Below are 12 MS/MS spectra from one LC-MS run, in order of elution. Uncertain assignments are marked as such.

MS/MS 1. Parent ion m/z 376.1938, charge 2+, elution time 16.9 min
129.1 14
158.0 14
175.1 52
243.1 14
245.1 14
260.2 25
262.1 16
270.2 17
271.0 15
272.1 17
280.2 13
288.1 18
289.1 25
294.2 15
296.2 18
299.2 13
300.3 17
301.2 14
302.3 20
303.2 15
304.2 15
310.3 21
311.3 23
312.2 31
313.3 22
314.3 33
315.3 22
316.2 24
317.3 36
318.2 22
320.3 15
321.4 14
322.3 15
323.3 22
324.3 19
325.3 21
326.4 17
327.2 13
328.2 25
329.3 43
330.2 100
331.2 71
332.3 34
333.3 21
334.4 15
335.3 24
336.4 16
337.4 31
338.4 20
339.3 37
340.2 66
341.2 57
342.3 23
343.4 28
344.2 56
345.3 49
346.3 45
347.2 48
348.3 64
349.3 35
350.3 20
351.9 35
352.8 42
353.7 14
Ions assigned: none made
Possible sequences: none found

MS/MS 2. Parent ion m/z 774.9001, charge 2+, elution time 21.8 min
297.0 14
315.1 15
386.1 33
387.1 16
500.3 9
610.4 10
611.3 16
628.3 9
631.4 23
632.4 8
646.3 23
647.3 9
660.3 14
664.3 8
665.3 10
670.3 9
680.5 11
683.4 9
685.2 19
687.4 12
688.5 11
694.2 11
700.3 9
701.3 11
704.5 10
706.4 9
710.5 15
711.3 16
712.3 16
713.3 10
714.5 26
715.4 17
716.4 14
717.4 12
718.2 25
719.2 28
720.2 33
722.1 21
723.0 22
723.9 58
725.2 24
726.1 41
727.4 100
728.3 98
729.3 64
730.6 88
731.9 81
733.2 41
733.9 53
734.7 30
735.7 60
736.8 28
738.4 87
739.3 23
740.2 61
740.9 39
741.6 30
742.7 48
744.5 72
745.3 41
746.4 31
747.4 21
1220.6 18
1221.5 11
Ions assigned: none made
Possible sequences: unidentified

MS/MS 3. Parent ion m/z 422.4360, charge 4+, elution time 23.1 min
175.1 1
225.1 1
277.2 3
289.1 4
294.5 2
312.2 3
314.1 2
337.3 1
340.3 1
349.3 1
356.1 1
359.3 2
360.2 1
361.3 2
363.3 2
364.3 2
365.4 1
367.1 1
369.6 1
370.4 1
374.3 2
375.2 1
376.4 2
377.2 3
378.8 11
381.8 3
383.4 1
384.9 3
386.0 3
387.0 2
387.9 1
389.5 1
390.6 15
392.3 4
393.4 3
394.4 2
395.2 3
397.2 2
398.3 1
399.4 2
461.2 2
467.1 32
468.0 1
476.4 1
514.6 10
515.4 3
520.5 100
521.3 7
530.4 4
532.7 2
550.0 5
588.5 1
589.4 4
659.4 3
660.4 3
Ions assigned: none made
Possible sequences: unidentified

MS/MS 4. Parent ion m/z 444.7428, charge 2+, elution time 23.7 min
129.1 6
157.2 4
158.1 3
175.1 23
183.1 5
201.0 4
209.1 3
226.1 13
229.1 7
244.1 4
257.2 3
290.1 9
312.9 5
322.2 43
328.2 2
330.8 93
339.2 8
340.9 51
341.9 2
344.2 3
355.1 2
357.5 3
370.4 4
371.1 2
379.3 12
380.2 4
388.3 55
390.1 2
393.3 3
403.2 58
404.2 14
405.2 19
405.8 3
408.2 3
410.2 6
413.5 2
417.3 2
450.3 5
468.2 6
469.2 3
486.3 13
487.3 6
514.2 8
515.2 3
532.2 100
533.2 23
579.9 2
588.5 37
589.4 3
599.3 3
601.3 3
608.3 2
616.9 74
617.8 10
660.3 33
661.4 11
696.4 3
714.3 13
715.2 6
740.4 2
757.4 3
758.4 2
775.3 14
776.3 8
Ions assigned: [(175.1, "y1"), (201.0, "a2"), (229.1, "b2"), (290.1, "y2"), (330.8, "y5^2+"), (339.2, "b3-H2O"), (379.3, "y6-H2O^2+"), (388.3, "y6^2+"), (403.2, "y3"), (404.2, "y3 isotope"), (468.2, "b4-H2O"), (486.3, "b4"), (514.2, "y4-H2O"), (532.2, "y4"), (533.2, "y4 isotope"), (599.3, "b5"), (660.3, "y5"), (661.4, "y5 isotope"), (696.4, "b6-H2O"), (714.3, "b6"), (715.2, "b6 isotope"), (757.4, "y6-H2O"), (775.3, "y6"), (776.3, "y6 isotope")]
Possible sequences:
- LDKELDR (95%)
Modifications: none
Calculated monoisotopic mass: 887.4712 Da
Error: -0.2 ppm
Matched intensity: 59%
Residues the ladder does not order: none

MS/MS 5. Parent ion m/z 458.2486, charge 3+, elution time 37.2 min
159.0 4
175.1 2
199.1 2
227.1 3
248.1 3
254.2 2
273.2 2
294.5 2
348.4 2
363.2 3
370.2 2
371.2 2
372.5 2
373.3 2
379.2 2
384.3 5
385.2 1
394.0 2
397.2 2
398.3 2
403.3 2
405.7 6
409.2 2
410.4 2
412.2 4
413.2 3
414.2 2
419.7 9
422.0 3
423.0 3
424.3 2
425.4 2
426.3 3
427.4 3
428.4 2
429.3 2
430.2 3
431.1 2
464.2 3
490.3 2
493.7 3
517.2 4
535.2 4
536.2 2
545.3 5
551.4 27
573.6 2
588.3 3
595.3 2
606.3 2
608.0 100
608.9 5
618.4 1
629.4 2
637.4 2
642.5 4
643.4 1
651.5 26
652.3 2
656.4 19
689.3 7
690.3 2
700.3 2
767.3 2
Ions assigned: [(159.0, "b2"), (248.1, "y2"), (254.2, "b3-H2O"), (430.2, "y4-H2O"), (493.7, "y9^2+"), (545.3, "y5"), (551.4, "y10^2+"), (608.0, "y11^2+"), (651.5, "y12^2+"), (656.4, "y6-NH3")]
Possible sequences:
- ASLDELAKPAETK (98%)
Modifications: none
Calculated monoisotopic mass: 1371.7246 Da
Error: -0.4 ppm
Matched intensity: 58%
Residues the ladder does not order: E5-K8, P9-E11, T12-K13

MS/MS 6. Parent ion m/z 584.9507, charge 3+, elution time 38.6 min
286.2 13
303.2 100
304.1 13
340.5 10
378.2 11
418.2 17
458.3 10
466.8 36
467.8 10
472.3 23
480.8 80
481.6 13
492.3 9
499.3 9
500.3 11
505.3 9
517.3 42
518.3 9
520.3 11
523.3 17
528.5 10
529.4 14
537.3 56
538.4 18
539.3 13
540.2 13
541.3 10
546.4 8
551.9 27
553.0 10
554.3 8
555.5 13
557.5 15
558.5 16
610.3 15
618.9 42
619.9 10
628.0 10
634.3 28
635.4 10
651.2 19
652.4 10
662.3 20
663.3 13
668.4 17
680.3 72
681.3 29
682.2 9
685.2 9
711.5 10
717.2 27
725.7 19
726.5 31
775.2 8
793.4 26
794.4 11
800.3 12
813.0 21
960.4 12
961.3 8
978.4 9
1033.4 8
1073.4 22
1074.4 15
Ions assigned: none made
Possible sequences: unidentified

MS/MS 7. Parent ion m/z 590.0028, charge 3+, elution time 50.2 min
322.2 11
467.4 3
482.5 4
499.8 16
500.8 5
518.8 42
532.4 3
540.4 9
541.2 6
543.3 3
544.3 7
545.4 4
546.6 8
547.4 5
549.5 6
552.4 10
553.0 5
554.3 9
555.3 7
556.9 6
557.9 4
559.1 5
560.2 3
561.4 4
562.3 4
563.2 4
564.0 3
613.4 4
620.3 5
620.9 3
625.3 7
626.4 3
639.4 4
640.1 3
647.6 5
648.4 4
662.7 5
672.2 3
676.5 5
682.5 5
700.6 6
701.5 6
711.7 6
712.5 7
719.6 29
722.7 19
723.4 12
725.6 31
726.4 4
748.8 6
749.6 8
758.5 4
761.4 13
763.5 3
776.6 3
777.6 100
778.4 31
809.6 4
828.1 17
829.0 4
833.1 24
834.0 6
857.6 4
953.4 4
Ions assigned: [(499.8, "y13^3+"), (518.8, "y14^3+"), (552.4, "y15^3+"), (676.5, "b6"), (777.6, "y14^2+"), (828.1, "y15^2+")]
Possible sequences:
- LTGPC[Carbamidomethyl]FQRPPLIAAVK (95%)
Modifications: carbamidomethylation on C5
Calculated monoisotopic mass: 1766.9865 Da
Error: +0.0 ppm
Matched intensity: 31%
Residues the ladder does not order: P4-F6, Q7-K16

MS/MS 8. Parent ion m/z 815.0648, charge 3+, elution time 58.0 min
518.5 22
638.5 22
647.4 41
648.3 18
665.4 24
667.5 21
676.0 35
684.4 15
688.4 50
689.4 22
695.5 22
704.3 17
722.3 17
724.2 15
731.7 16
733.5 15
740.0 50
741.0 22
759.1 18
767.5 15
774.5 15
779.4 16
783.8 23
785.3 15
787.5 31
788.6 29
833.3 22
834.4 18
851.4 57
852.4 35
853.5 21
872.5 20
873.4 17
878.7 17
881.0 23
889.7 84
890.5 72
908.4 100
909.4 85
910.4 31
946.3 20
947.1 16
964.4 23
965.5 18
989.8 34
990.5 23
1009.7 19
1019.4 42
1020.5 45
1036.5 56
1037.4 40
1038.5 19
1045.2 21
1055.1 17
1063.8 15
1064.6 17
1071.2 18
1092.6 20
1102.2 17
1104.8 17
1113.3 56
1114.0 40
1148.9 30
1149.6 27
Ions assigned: [(638.5, "b12-H2O^2+"), (647.4, "b12^2+"), (665.4, "b6"), (676.0, "y12^2+"), (688.4, "y6"), (689.4, "y6 isotope"), (704.3, "b7-H2O or b13^2+"), (722.3, "b7"), (740.0, "y13^2+"), (787.5, "b15-H2O^2+ or y14-H2O^2+"), (833.3, "b8-H2O or y7-H2O"), (851.4, "y7 or b8"), (889.7, "y16^2+"), (908.4, "y8"), (964.4, "b9"), (965.5, "b9 isotope"), (989.8, "y18^2+"), (1036.5, "y9"), (1037.4, "y9 isotope"), (1063.8, "b19^2+"), (1092.6, "b10"), (1113.3, "b20^2+"), (1149.6, "y10")]
Possible sequences:
- TAYESIGELQNSLQGYDQQVAK picked at isotope +1 (90%)
Modifications: none
Calculated monoisotopic mass: 2441.1710 Da
Matched intensity: 46%
Residues the ladder does not order: T1-E4, S5-I6, E8-L9, N11-S12, G15-Y16, D17-Q19, A21-K22

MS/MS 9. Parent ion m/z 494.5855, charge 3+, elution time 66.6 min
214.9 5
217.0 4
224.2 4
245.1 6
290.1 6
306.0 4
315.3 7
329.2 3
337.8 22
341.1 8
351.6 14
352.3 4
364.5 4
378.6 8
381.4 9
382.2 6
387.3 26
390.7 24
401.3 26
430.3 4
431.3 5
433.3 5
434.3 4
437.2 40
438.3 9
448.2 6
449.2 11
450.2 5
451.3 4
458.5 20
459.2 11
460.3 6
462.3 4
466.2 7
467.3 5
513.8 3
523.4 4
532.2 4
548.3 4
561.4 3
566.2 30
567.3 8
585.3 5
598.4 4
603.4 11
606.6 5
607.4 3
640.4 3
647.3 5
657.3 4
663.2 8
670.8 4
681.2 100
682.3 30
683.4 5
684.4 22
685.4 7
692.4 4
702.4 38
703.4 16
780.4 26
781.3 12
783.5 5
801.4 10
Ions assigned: none made
Possible sequences: no confident match

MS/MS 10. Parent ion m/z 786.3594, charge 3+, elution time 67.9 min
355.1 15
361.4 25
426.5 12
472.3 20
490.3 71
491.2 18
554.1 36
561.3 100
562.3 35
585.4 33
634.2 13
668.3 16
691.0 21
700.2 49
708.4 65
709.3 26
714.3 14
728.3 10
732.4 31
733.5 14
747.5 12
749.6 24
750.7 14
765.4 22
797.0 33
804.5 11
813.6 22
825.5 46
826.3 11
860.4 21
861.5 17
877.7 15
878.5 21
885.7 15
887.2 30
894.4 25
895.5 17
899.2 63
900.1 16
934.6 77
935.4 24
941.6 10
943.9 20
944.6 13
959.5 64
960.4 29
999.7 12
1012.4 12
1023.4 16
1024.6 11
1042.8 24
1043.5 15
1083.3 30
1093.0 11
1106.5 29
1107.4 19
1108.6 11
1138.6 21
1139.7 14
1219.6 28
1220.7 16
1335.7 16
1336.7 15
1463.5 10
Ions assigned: [(355.1, "b4-H2O"), (361.4, "y3"), (472.3, "b5 or y4-H2O"), (490.3, "y4"), (491.2, "y4 isotope"), (554.1, "b10^2+"), (561.3, "y5"), (562.3, "y5 isotope"), (585.4, "b6"), (668.3, "b12^2+"), (691.0, "y12-H2O^2+"), (700.2, "y12^2+"), (708.4, "y6"), (709.3, "y6 isotope"), (714.3, "b7-H2O"), (732.4, "b13^2+ or b7"), (749.6, "y13^2+"), (765.4, "y7"), (797.0, "b14^2+"), (804.5, "y14-H2O^2+"), (813.6, "y14^2+"), (825.5, "b15^2+"), (860.4, "b8"), (887.2, "y15^2+"), (894.4, "y8"), (895.5, "y8 isotope"), (899.2, "b16^2+"), (934.6, "b17^2+"), (959.5, "b9"), (960.4, "b9 isotope"), (1023.4, "y9"), (1024.6, "y9 isotope"), (1042.8, "b19^2+"), (1106.5, "b10"), (1107.4, "b10 isotope"), (1138.6, "y10"), (1139.7, "y10 isotope"), (1219.6, "b11"), (1220.7, "b11 isotope"), (1463.5, "b13")]
Possible sequences:
- EGADVLM[Oxidation]QVM[Oxidation]LDEEGFAESVR (99%)
Modifications: oxidation on M7 and oxidation on M10
Calculated monoisotopic mass: 2356.0563 Da
Error: +0.0 ppm
Matched intensity: 78%
Residues the ladder does not order: E1-L6, V20-R21

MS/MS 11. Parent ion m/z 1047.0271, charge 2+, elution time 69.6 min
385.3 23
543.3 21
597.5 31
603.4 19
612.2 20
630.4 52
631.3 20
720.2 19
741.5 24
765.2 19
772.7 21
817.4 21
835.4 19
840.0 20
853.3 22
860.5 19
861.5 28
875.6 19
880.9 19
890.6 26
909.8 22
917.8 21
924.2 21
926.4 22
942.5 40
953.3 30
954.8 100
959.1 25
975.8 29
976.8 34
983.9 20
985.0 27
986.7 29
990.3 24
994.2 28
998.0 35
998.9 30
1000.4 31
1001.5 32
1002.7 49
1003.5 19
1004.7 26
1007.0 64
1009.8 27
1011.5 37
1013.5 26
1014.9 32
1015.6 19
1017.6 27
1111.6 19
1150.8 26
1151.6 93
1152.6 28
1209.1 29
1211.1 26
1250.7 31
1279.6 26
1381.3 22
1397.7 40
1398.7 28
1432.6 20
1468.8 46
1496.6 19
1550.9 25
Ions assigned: [(385.3, "y3"), (543.3, "y5"), (630.4, "y6"), (631.3, "y6 isotope"), (890.6, "y8"), (942.5, "b9"), (954.8, "y17^2+"), (1011.5, "y18^2+"), (1151.6, "y10"), (1152.6, "y10 isotope"), (1250.7, "y11"), (1397.7, "y12"), (1398.7, "y12 isotope"), (1468.8, "y13"), (1550.9, "b14 or y14-NH3")]
Possible sequences:
- ANPDQVAFVTC[Carbamidomethyl]FISGTPLR (98%)
Modifications: carbamidomethylation on C11
Calculated monoisotopic mass: 2092.0412 Da
Error: -0.7 ppm
Matched intensity: 33%
Residues the ladder does not order: P3-V6, T10-C11, F12-I13, G15-T16, P17-R19

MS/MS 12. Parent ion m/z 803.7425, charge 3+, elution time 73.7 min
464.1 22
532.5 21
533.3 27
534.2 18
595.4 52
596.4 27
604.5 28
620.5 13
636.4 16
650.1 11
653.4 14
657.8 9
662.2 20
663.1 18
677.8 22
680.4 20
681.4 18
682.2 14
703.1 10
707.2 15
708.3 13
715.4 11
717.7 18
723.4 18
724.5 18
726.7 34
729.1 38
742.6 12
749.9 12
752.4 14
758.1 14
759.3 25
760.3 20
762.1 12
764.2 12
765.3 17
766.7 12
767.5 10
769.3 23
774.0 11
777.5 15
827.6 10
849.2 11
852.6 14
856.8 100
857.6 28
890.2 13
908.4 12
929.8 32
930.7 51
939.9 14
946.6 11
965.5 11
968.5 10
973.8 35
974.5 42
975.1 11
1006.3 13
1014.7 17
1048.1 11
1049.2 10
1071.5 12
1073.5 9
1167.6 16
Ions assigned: none made
Possible sequences: no peptide assigned

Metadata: Sample source (organism): Trypanosoma cruzi Dm28c. The sample: strain: Dm28c; treatment: pull-down bait TcSub2. The protease here was trypsin. MS/MS acquired on LTQ Orbitrap XL ETD. MS2 resolution: low (0.5 m/z tolerance).